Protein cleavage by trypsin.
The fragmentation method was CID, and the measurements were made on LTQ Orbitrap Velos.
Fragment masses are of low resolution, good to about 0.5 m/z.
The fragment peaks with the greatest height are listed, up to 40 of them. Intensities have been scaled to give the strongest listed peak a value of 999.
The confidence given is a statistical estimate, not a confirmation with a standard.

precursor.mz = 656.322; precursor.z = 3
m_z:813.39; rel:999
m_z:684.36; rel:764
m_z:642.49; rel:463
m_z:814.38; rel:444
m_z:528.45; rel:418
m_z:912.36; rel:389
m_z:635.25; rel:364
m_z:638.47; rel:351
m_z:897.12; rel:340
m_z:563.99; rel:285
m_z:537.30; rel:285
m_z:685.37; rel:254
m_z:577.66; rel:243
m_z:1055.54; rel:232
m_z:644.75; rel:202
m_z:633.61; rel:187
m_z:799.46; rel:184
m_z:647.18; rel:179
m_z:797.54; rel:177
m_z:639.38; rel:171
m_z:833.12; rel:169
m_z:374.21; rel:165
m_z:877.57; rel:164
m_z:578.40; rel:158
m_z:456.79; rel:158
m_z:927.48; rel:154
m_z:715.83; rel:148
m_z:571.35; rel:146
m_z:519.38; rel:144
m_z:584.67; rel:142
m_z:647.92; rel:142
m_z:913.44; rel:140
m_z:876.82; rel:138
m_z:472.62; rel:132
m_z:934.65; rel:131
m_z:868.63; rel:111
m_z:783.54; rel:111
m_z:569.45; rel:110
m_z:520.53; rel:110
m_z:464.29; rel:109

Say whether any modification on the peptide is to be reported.
Yes, the peptide bears oxidation on M12.

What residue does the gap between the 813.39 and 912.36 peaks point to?
Observed difference: 98.97. Matching residue: valine (V). Residue mass: 99.07.

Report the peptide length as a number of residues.
16 residues long.

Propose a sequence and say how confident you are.
VDDKILDQQVEM(ox)YAQR
Confidence: near certain
Alternative assignments: -

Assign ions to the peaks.
813.39 y(6); 684.36 y(5) or b(6); 642.49 y(10)++ or b(11)++; 814.38 y(6) M+1; 528.45 b(9)++; 912.36 y(7); 897.12 b(15)++; 537.30 y(4); 1055.54 b(9); 799.46 b(7); 797.54 b(13)++; 833.12 b(14)++; 374.21 y(3); 456.79 y(7)++; 927.48 b(8); 715.83 b(12)++; 571.35 b(5); 913.44 y(7) M+1; 876.82 y(14)++; 934.65 y(15)++; 464.29 b(8)++

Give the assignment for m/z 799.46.
At m/z 799.46: b(7), corresponding to the first 7 residues (VDDKILD), charge 1+.